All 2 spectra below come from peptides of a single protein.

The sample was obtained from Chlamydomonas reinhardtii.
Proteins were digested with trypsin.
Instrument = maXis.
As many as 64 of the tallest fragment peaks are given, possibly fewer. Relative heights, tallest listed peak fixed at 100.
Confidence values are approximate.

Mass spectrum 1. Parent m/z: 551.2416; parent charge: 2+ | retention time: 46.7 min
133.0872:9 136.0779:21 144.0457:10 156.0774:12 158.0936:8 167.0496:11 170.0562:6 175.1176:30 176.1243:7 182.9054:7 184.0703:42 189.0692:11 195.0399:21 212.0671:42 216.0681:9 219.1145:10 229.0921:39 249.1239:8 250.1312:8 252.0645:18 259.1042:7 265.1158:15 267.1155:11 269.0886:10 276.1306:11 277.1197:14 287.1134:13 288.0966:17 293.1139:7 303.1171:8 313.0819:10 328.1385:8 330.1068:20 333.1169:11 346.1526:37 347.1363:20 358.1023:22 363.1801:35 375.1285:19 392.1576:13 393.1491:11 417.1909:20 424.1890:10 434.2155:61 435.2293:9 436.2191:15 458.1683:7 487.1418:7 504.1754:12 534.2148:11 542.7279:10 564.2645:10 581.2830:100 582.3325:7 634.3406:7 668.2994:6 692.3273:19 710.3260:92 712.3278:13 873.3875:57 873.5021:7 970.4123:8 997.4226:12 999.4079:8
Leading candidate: NNYEFAGMR [0.99]
Peak labels:
133.0872 9 ?
136.0779 21 ?
144.0457 10 ?
156.0774 12 ?
158.0936 8 y1-NH3
167.0496 11 ?
170.0562 6 ?
175.1176 30 y1
176.1243 7 ?
182.9054 7 ?
184.0703 42 ?
189.0692 11 int GM
195.0399 21 ?
212.0671 42 b2-NH3
216.0681 9 ?
219.1145 10 ?
229.0921 39 b2
249.1239 8 ?
250.1312 8 ?
252.0645 18 ?
259.1042 7 ?
265.1158 15 int YE-CO
267.1155 11 ?
269.0886 10 ?
276.1306 11 int FAG
277.1197 14 ?
287.1134 13 ?
288.0966 17 ?
293.1139 7 int YE
303.1171 8 ?
313.0819 10 ?
328.1385 8 ?
330.1068 20 ?
333.1169 11 ?
346.1526 37 y3-NH3
347.1363 20 ?
358.1023 22 ?
363.1801 35 y3
375.1285 19 b3-NH3
392.1576 13 b3
393.1491 11 ?
417.1909 20 y4-NH3
424.1890 10 ?
434.2155 61 y4
435.2293 9 ?
436.2191 15 ?
458.1683 7 ?
487.1418 7 ?
504.1754 12 b4-NH3
534.2148 11 ?
542.7279 10 precursor-NH3^2+
564.2645 10 ?
581.2830 100 y5
582.3325 7 ?
634.3406 7 ?
668.2994 6 ?
692.3273 19 ?
710.3260 92 y6
712.3278 13 ?
873.3875 57 y7
873.5021 7 ?
970.4123 8 y8-NH3
997.4226 12 ?
999.4079 8 ?

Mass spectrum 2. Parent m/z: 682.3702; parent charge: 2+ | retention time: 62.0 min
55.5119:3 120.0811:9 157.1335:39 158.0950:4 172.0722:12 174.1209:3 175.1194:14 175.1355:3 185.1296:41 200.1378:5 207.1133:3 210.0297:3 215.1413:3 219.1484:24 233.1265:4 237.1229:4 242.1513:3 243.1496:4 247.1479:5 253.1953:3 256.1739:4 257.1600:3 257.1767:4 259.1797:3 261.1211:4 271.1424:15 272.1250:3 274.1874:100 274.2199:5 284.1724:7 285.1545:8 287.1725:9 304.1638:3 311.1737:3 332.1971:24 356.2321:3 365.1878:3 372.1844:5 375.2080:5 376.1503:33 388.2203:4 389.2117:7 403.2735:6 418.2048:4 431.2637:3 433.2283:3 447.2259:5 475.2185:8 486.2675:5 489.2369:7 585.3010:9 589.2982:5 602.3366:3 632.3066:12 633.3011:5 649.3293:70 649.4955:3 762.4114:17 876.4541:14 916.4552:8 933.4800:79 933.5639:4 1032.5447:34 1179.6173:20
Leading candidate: AIFVGNLPYDVR [0.99]
Peak labels:
55.5119 3 ?
120.0811 9 imm(F)
157.1335 39 a2
158.0950 4 y1-NH3
172.0722 12 int GN
174.1209 3 ?
175.1194 14 y1
175.1355 3 ?
185.1296 41 b2
200.1378 5 ?
207.1133 3 ?
210.0297 3 ?
215.1413 3 ?
219.1484 24 ?
233.1265 4 int PY-CO
237.1229 4 ?
242.1513 3 ?
243.1496 4 ?
247.1479 5 ?
253.1953 3 ?
256.1739 4 ?
257.1600 3 y2-NH3
257.1767 4 ?
259.1797 3 ?
261.1211 4 int PY
271.1424 15 int VGN
272.1250 3 ?
274.1874 100 y2
274.2199 5 ?
284.1724 7 ?
285.1545 8 int GNL
287.1725 9 ?
304.1638 3 int FVG
311.1737 3 ?
332.1971 24 b3
356.2321 3 ?
365.1878 3 ?
372.1844 5 y3-NH3
375.2080 5 ?
376.1503 33 int PYD
388.2203 4 ?
389.2117 7 y3
403.2735 6 a4
418.2048 4 ?
431.2637 3 b4
433.2283 3 ?
447.2259 5 ?
475.2185 8 int PYDV
486.2675 5 ?
489.2369 7 int LPYD
585.3010 9 b6-NH3
589.2982 5 ?
602.3366 3 b6
632.3066 12 y5-NH3
633.3011 5 ?
649.3293 70 y5
649.4955 3 ?
762.4114 17 y6
876.4541 14 y7
916.4552 8 y8-NH3
933.4800 79 y8
933.5639 4 ?
1032.5447 34 y9
1179.6173 20 y10

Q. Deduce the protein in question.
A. RRM domain-containing protein (CHLRE_06g278239v5, A8J8W6).

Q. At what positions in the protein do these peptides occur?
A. AIFVGNLPYDVR (36-47), NNYEFAGMR (94-102).

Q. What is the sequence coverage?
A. In residues: 21 of 320, or 7%.